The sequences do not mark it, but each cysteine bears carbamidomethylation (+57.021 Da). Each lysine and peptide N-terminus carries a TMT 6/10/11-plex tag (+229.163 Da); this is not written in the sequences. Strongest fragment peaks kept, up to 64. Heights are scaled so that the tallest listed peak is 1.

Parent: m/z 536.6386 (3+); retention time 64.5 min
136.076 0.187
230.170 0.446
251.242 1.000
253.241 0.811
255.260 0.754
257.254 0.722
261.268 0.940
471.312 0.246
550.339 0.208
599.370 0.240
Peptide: LQQTAGETSSK (highly likely)
Molecular formula: C62[13C]8H120N16[15N]2O24
Precursor mass error: +0.5 ppm
Explained intensity: 21%
Protein: Endoplasmic reticulum transmembrane protein (MGAL_10B048611, A0A8B6F1A7)
Location: 223-233
Assigned peaks:
136.076 0.187 "none"
230.170 0.446 "tag ion"
251.242 1.000 "none"
253.241 0.811 "none"
255.260 0.754 "none"
257.254 0.722 "none"
261.268 0.940 "none"
471.312 0.246 "b2"
550.339 0.208 "y3"
599.370 0.240 "b3"

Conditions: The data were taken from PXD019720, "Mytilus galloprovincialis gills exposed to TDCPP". Derived from Mytilus galloprovincialis. Experimental condition: run type: fraction series; material: gills; mixed conditions: control, solvent control (acetone) and TDCPP 10 µg/L at 7 and 28 days; extract: high pH reversed-phase peptide fraction; fraction: fraction 4. Proteolytic enzyme: trypsin. Measurements were performed with LTQ Orbitrap Elite as the instrument.